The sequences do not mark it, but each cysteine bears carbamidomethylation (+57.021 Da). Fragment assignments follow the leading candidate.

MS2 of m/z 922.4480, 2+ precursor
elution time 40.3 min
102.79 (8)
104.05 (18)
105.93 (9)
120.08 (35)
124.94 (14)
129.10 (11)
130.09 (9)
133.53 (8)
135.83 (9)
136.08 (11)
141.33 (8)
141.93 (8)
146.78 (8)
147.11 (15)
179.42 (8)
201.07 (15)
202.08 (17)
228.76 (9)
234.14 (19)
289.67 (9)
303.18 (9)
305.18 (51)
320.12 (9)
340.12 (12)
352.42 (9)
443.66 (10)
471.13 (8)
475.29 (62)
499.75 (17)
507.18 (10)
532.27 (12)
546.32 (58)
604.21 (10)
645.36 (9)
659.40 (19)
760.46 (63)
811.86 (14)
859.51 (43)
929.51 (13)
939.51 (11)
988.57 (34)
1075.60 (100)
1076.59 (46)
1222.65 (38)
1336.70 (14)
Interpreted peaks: [(104.05, "imm. M"), (120.08, "imm. F"), (129.10, "y1-H2O"), (130.09, "y1-NH3"), (147.11, "y1"), (201.07, "b2-H2O"), (202.08, "int(SN)"), (234.14, "y2"), (305.18, "y3"), (475.29, "y5"), (507.18, "b5"), (546.32, "y6"), (604.21, "b6-NH3"), (659.40, "y7"), (760.46, "y8"), (859.51, "y9"), (988.57, "y10"), (1075.60, "y11"), (1222.65, "y12"), (1336.70, "y13")]
Proposed sequence: MSSNSNFSEVTLAGLASK picked at isotope +1
P(correct): 85%
Competing matches: nothing close
Calculated monoisotopic mass: 1841.8829 Da | Bonds covered: 12 of 17 | From protein: Supervillin (SVIL, O95425) | Observed mass: 1842.881 Da (M+1 peak) | Order not fixed by the main ion series: M1-S5, G14-L15

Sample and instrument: Species: Homo sapiens. Experimental condition: strain: HUVEC; material: endothelial cell lysate immunoprecipitate; genotype: p130Cas 15F mutant overexpression; treatment: VEGF; time: 60 min; extract: p130Cas IP; method: nanoLC-MS/MS Q Exactive, label-free DDA. Proteins were proteolysed with trypsin. Fragmentation was carried out by HCD.